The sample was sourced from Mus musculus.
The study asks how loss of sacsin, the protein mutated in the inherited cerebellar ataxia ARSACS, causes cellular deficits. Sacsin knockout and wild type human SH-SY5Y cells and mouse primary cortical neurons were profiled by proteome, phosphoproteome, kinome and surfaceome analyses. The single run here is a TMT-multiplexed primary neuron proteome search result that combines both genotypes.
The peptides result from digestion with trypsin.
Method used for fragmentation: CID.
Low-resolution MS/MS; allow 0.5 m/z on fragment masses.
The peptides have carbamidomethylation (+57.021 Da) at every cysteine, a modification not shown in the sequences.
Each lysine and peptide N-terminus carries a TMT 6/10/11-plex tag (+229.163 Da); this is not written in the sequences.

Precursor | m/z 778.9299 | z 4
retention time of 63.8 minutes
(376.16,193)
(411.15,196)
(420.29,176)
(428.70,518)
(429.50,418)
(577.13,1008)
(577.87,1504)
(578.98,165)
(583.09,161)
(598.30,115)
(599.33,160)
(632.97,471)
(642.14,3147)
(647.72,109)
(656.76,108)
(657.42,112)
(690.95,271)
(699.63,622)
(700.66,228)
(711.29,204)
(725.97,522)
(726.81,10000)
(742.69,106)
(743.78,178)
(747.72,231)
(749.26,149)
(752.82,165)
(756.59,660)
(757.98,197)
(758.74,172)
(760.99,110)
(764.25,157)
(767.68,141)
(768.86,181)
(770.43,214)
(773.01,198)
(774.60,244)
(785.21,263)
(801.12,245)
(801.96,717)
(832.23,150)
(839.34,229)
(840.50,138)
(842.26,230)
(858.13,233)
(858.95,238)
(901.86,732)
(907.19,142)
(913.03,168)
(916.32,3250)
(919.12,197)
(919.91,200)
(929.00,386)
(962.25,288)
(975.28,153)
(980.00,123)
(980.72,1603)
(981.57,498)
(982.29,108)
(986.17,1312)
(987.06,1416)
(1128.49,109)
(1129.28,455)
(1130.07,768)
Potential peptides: {"VLRPPGGGSNFSLGFDEPAEQPVRK": "99%"}
Formula: C134[13C]8H224N36[15N]2O40 | Error: +1.1 ppm | Bonds covered: 6 of 24 | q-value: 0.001 | Source protein: Jupiter microtubule associated homolog 1 (Jpt1, P97825) | Protein positions: 20-44 | Protein's organism: Mus musculus
Annotation:
(376.16,193) "?"
(411.15,196) "?"
(420.29,176) "?"
(428.70,518) "?"
(429.50,418) "?"
(577.13,1008) "y8++"
(577.87,1504) "?"
(578.98,165) "?"
(583.09,161) "?"
(598.30,115) "?"
(599.33,160) "?"
(632.97,471) "?"
(642.14,3147) "y9++"
(647.72,109) "?"
(656.76,108) "?"
(657.42,112) "?"
(690.95,271) "?"
(699.63,622) "?"
(700.66,228) "?"
(711.29,204) "?"
(725.97,522) "?"
(726.81,10000) "?"
(742.69,106) "?"
(743.78,178) "?"
(747.72,231) "?"
(749.26,149) "?"
(752.82,165) "?"
(756.59,660) "b13++"
(757.98,197) "?"
(758.74,172) "?"
(760.99,110) "?"
(764.25,157) "?"
(767.68,141) "?"
(768.86,181) "?"
(770.43,214) "?"
(773.01,198) "?"
(774.60,244) "?"
(785.21,263) "b14++"
(801.12,245) "?"
(801.96,717) "?"
(832.23,150) "?"
(839.34,229) "?"
(840.50,138) "?"
(842.26,230) "?"
(858.13,233) "y13++"
(858.95,238) "?"
(901.86,732) "?"
(907.19,142) "?"
(913.03,168) "?"
(916.32,3250) "b16++"
(919.12,197) "?"
(919.91,200) "?"
(929.00,386) "?"
(962.25,288) "?"
(975.28,153) "?"
(980.00,123) "?"
(980.72,1603) "b17++"
(981.57,498) "?"
(982.29,108) "?"
(986.17,1312) "?"
(987.06,1416) "?"
(1128.49,109) "?"
(1129.28,455) "b20++"
(1130.07,768) "?"